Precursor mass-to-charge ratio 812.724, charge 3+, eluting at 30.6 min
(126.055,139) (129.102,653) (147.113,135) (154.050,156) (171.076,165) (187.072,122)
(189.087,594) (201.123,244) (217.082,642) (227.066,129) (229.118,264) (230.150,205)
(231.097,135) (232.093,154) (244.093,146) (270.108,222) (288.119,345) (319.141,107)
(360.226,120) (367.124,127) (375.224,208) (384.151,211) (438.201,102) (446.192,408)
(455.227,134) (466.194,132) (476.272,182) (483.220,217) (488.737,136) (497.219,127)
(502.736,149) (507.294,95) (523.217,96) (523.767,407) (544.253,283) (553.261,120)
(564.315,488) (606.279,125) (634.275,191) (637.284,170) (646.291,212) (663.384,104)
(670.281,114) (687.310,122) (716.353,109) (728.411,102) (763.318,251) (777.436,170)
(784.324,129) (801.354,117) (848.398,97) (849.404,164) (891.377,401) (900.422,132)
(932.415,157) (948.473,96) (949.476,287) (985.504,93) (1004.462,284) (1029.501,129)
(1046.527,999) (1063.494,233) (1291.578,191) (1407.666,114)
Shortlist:
1. VEMHHEQLTEGVPGDNVGFNVK, 0.99
Modifications: none; Molecular formula: C105H162N30O35S; Calculated monoisotopic mass: 2435.1540 Da; Explained intensity: 62%; Backbone bonds with an ion: 16 of 21; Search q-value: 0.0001; Measured neutral mass: 2435.150 Da; Specificity: one end was not made by the enzyme; Residues whose order the peaks leave open: V1-E2, M3-H4, E10-G11, G14-D15, N20-V21
Annotation: 147.113 is y_1 | 360.226 is y_3 | 507.294 is y_4 | 564.315 is y_5 | 663.384 is y_6 | 777.436 is y_7 | 949.476 is y_9 | 1046.527 is y_10 | 523.767 is y_10^2 | 229.118 is b_2 | 497.219 is b_4 | 634.275 is b_5 | 763.318 is b_6 | 891.377 is b_7 | 446.192 is b_7^2 | 1004.462 is b_8 | 502.736 is b_8^2 | 553.261 is b_9^2 | 1291.578 is b_11 | 646.291 is b_11^2 | 129.102 is y_1-H2O | 1029.501 is y_10-NH3 | 544.253 is b_9-H2O^2 | 637.284 is b_11-H2O^2 | 687.310 is b_12-NH3^2 | 201.123 is a_2 | 606.279 is a_5 | 187.072 is EG internal | 231.097 is TE internal | 270.108 is PGD internal | 288.119 is TEG internal | 319.141 is GFN internal | 384.151 is PGDN internal | 483.220 is PGDNV internal

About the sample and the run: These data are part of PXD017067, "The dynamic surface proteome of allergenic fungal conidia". Sample conditions: organism: Alternaria alternata; material: resting conidia. Digestion of the proteins employed trypsin. Data acquired on Q Exactive.